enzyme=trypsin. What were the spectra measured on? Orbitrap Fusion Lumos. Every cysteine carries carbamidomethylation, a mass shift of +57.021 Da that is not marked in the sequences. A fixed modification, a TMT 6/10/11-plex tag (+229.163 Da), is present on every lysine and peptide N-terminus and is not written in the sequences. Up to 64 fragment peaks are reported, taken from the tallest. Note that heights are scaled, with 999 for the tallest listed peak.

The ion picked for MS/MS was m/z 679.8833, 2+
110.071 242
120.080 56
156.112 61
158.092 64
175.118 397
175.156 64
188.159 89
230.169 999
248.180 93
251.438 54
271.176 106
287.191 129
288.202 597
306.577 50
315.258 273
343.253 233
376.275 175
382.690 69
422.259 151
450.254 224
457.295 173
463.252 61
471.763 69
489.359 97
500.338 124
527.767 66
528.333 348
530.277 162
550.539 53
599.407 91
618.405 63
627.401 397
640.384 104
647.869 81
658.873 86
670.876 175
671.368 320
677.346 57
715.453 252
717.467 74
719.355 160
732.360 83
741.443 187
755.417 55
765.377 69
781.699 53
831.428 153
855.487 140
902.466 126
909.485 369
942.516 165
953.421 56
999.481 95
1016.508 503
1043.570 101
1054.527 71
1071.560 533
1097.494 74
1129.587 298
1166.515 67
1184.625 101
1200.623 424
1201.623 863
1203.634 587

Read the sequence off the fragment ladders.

Precursor m/z 679.8833 at 2+ works out to 1357.752 Da neutral mass.

y series, read from the C-terminus, starting from water plus a proton (19.018):
y1 175.118: +156.100 = R
y2 288.202: +113.084 = L/I
y(n) 732.360: +444.158 = a gap, not read here
y(n) 831.428: +99.068 = V
y(n) 902.466: +71.038 = A
y(n) 1016.508: +114.042 = N
Difference between MH+ and the last y ion: 342.25 = L/I with the terminal +229.16

The b ladder begins at 1.007 (a proton) and is read from the N-terminus:
b1 343.253: +342.246 = L/I with the terminal +229.16
b2 457.295: +114.042 = N
b3 528.333: +71.038 = A
b4 627.401: +99.068 = V
b5 741.443: +114.042 = N
b6 855.487: +114.044 = N
b7 942.516: +87.029 = S
b8 1071.560: +129.044 = E
Beyond the last b ion, up to the whole peptide (MH+, less water): 269.19 = a gap that fits L/I + R (order open)

The peptide matched here is LNAVNNSEIR; its mass is calculated as 1357.752 Da. The masses do not tell L from I, so that choice is not read from the ladders.

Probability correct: 99%
Fragment matches:
- 158.092: y1-NH3
- 175.118: y1
- 230.169: intact tag
- 271.176: y2-NH3
- 288.202: y2
- 315.258: a1
- 343.253: b1
- 457.295: b2
- 500.338: a3
- 528.333: b3
- 599.407: a4
- 627.401: b4
- 670.876: p-H2O++
- 671.368: p-NH3++
- 732.360: y6
- 741.443: b5
- 831.428: y7
- 855.487: b6
- 902.466: y8
- 942.516: b7
- 999.481: y9-NH3
- 1016.508: y9
- 1043.570: a8
- 1054.527: b8-NH3
- 1071.560: b8
Probably co-isolated: GENFSCTASHPELK (3+, m/z 679.02): y1 376.275, y2 489.359, b3 530.277, y3 618.405, b4 677.346, y4 715.453